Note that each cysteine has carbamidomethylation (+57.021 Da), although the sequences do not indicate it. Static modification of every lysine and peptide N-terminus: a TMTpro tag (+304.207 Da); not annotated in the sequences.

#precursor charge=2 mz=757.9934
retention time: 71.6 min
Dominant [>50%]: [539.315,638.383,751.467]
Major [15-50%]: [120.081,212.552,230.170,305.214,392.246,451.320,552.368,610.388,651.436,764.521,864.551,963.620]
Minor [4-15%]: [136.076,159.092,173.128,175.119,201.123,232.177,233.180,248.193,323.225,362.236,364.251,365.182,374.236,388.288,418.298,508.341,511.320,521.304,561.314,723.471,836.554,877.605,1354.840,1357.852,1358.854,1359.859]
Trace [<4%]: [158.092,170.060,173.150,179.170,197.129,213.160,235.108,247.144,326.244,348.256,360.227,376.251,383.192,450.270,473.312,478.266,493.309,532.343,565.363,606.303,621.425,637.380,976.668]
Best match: SFVIIVTK (high)
Mods: only the fixed ones | Elemental formula: C60[13C]14H125N11[15N]4O17 | Theoretical neutral mass: 1513.9729 Da | Share of listed intensity explained: 73% | Order taken from the database: none
Labelled peaks: immonium F at 120.08; int(VT-28) at 173.13; int(VT) at 201.12; int(VI) at 213.16; int(FV) at 247.14; tag ion at 305.21; int(VII) at 326.24; int(FVI) at 360.23; a1 at 364.25; b1 at 392.25; y1 at 451.32; int(FVII) at 473.31; a2 at 511.32; b2-18 at 521.30; b2 at 539.32; y2 at 552.37; a3 at 610.39; b3 at 638.38; y3 at 651.44; a4 at 723.47; b4 at 751.47; y4 at 764.52; a5 at 836.55; b5 at 864.55; y5 at 877.61; b6 at 963.62; y6 at 976.67

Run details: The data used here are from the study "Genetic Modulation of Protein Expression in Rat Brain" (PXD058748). This sample is of Rattus norvegicus origin. Conditions of this sample: material: whole brain. Proteins were proteolysed with trypsin. Spectra were acquired by HCD fragmentation; the instrument was Orbitrap Fusion.